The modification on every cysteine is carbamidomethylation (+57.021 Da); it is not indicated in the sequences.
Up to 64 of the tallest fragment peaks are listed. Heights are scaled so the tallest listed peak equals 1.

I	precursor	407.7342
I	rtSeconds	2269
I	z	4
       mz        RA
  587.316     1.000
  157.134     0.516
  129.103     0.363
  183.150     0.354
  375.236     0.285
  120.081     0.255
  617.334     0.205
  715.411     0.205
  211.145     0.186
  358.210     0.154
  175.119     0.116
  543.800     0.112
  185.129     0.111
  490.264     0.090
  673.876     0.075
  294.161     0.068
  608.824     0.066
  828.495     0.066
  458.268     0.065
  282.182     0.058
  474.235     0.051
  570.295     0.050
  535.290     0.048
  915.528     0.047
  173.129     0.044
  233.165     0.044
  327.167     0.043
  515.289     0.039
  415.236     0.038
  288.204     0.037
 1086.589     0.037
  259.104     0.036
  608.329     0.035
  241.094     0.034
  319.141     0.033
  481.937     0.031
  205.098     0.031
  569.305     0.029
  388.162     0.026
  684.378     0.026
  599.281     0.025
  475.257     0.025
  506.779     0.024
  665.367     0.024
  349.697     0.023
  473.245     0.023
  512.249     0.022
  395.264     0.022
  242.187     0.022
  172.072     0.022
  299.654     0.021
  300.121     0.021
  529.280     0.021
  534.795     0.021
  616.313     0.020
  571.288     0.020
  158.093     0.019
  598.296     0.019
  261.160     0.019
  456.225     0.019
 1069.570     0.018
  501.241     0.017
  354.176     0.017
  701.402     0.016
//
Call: AIPLFGNSLKPDSLR
Chance of being right: 99%
PTMs: none
Chemical formula: C74H122N20O21
From protein: Aldo-keto reductase family 7 member A3 (AKR7A3, O95154)
Residues: 78-92
Protein's organism: Homo sapiens
Measured neutral mass: 1626.908 Da
Stretches of unproven order: A1-I2
Fragment assignments:
y1 175.119
y2 288.204
y3 375.236
y4 490.264
y5 587.316
y5(2+) 294.161
y6 715.411
y6(2+) 358.210
y7 828.495
y8 915.528
y8(2+) 458.268
y9(2+) 515.289
y10 1086.589
y10(2+) 543.800
y11(2+) 617.334
y12(2+) 673.876
y13(3+) 481.937
b2 185.129
b3 282.182
b4 395.264
y1-NH3 158.093
y5-H2O 569.305
y5-NH3 570.295
y6-NH3(2+) 349.697
y9-NH3(2+) 506.779
y10-NH3 1069.570
y10-H2O(2+) 534.795
y10-NH3(2+) 535.290
y11-H2O(2+) 608.329
y11-NH3(2+) 608.824
y12-NH3(2+) 665.367
a2 157.134
internal GN 172.072
internal IP-CO 183.150
internal FG 205.098
internal IP 211.145
internal LF-CO 233.165
internal GNS-H2O 241.094
internal LK 242.187
internal GNS 259.104
internal LF 261.160
internal PDS 300.121
internal FGN 319.141
internal PLFG 415.236
internal PLFGN 529.280
internal PLFGNS 616.313
Imm-F 120.081

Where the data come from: Sample organism: Homo sapiens. Proteins were proteolysed with trypsin. Fragment ions were generated by HCD.